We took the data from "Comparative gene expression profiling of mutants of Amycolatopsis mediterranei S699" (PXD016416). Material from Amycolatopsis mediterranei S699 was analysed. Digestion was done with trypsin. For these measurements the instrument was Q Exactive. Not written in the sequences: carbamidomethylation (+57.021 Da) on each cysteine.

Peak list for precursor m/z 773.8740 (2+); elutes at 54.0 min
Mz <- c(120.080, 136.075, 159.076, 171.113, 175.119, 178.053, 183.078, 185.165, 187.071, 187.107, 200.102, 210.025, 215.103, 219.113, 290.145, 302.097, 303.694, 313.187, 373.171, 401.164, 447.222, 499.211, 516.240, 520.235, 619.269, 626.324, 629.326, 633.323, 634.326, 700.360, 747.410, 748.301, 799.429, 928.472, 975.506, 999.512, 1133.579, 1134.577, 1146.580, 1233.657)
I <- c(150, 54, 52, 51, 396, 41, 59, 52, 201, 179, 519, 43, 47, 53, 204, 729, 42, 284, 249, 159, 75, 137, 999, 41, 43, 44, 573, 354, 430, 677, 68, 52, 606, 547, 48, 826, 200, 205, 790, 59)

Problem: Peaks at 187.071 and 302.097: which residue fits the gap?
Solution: They sit 115.026 apart, and that matches aspartate (D) (residue mass 115.027).

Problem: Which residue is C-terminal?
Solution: Arginine, R.

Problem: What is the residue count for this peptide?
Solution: The peptide has 14 residues.

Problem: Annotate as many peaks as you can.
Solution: imm(F) 120.080; a2 159.076; internal VA 171.113; y1 175.119; b2 187.071; internal DV-28 187.107; internal DV 215.103; internal FA 219.113; y2 290.145; b3 302.097; a4 373.171; b4 401.164; internal VFAE 447.222; y4-17 499.211; y4 516.240; b6 619.269; y5 629.326; y6 700.360; y7 799.429; y8 928.472; y9 999.512; y10 1146.580

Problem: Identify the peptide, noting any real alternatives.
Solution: {"GEDVFAEVALPEDR": 0.99}

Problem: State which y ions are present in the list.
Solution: y1, y2, y4, y5, y6, y7, y8, y9 and y10.

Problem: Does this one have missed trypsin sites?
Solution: Missed cleavages: none.

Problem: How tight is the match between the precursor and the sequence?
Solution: Error in ppm: +1.5 (calculated m/z 773.8728).